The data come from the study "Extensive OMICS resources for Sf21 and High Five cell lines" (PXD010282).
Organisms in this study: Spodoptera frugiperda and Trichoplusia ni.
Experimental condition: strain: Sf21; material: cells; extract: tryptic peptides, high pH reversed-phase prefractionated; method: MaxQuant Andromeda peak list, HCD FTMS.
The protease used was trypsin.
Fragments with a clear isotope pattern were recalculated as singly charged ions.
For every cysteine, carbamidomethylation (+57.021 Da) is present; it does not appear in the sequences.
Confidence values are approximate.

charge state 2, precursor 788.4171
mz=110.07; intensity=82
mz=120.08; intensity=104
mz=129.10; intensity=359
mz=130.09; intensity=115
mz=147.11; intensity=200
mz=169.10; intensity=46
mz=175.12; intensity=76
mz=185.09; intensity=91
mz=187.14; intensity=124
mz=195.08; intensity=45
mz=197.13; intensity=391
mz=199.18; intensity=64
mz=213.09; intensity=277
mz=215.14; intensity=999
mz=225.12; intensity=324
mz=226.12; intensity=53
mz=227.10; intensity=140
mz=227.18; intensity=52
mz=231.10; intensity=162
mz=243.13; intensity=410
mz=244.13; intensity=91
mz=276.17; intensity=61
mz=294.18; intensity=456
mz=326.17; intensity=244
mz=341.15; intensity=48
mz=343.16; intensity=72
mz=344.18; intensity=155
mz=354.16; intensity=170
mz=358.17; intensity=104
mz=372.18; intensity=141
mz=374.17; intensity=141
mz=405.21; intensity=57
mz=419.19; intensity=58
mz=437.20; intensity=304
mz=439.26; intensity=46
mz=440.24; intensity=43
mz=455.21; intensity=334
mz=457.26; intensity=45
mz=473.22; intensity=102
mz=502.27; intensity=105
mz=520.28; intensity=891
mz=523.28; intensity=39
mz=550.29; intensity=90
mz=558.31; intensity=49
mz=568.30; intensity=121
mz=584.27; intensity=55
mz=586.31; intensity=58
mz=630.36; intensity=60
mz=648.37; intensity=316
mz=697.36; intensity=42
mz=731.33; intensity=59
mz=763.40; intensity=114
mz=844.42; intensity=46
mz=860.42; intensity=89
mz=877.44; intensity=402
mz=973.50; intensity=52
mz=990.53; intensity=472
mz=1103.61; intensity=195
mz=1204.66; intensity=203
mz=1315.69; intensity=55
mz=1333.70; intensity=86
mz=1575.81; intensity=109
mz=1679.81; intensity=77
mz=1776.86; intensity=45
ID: ELETLINDKPEFK
Assignment confidence: confident
Alternative assignments: none
Share of listed intensity explained: 79%; Bond coverage: 10 of 12; Neutral mass: 1574.820 Da; Residues whose order the peaks leave open: E1-L2, P10-E11
Ions assigned:
immonium F	120.08
y1-H2O+	129.10
y1-NH3+	130.09
y1+	147.11
internal LI-CO	199.18
internal ET-H2O	213.09
a2+	215.14
b2-H2O+	225.12
internal PE	227.10
internal LI	227.18
internal ET	231.10
b2+	243.13
internal DK	244.13
y2-H2O+	276.17
y2+	294.18
internal IND	343.16
a3+	344.18
b3-H2O+	354.16
internal NDK	358.17
b3+	372.18
internal PEF	374.17
y3-H2O+	405.21
b4-H2O+	455.21
internal LETL	457.26
b4+	473.22
y4-H2O+	502.27
y4+	520.28
a5+	558.31
b5-H2O+	568.30
b5+	586.31
y5-H2O+	630.36
y5+	648.37
y6+	763.40
y7-NH3+	860.42
y7+	877.44
y8-NH3+	973.50
y8+	990.53
y9+	1103.61
y10+	1204.66
y11-H2O+	1315.69
y11+	1333.70